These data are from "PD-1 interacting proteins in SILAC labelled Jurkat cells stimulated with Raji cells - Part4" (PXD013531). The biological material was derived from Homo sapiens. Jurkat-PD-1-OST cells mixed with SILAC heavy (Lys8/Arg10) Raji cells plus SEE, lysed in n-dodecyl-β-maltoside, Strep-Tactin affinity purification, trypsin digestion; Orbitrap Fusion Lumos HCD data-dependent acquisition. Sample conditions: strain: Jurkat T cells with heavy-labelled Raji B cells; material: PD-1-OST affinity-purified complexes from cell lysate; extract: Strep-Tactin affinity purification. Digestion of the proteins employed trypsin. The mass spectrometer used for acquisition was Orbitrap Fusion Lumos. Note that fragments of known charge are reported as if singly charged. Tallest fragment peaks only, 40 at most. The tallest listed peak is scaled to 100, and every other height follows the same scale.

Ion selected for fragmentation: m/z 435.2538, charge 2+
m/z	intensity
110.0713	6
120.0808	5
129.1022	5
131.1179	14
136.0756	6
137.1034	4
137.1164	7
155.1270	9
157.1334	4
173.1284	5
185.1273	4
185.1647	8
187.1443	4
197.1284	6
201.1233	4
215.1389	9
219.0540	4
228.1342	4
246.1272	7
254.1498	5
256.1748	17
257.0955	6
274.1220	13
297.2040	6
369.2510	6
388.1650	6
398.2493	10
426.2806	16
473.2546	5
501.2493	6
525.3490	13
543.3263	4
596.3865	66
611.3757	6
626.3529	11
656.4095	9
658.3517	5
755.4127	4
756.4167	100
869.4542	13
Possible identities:
* IC[Carbamidomethyl]AVGITK[Label:13C(6)15N(2)] [99%]
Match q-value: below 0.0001; Taxon: Homo sapiens; Neutral mass: 868.493 Da; Order not fixed by the main ion series: none
Interpreted peaks: y1-18 at 137.1164; y1 at 155.1270; int(IT-28) at 187.1443; int(IT-18) at 197.1284; int(IT) at 215.1389; int(AVG) at 228.1342; a2 at 246.1272; y2 at 256.1748; b2 at 274.1220; int(C[Carbamidomethyl]AVG) at 388.1650; y4 at 426.2806; a5 at 473.2546; b5 at 501.2493; y5 at 525.3490; y6 at 596.3865; y7 at 756.4167